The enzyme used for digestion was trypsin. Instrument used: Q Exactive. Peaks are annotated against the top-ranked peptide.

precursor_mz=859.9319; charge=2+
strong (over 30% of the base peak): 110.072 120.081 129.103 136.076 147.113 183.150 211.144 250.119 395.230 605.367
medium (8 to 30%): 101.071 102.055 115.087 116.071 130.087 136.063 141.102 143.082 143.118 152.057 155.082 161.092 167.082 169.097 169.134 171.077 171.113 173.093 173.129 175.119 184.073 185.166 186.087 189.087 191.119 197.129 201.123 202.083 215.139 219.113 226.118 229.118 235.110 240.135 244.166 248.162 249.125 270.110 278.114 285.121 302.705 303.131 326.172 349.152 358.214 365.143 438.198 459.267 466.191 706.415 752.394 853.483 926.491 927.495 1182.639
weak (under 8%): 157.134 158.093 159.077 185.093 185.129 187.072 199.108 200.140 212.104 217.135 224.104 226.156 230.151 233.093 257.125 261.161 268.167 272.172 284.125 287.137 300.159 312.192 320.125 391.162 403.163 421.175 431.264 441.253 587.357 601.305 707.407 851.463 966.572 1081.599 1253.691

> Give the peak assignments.
m/z 147.113: y1
m/z 248.162: y2
m/z 395.230: y3
m/z 605.367: y5
m/z 706.415: y6
m/z 853.483: y7
m/z 966.572: y8
m/z 1081.599: y9
m/z 1182.639: y10
m/z 1253.691: y11
m/z 189.087: b2
m/z 303.131: b3
m/z 466.191: b4
m/z 129.103: y1-H2O
m/z 130.087: y1-NH3
m/z 230.151: y2-H2O
m/z 587.357: y5-H2O
m/z 171.077: b2-H2O
m/z 285.121: b3-H2O
m/z 161.092: a2
m/z 438.198: a4
m/z 312.192: internal TPL
m/z 349.152: internal NYA
m/z 358.214: internal PLF
m/z 120.081: immonium F
m/z 136.076: immonium Y

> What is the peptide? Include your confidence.
TSNYATDIFTPLFTK (prob. 0.99)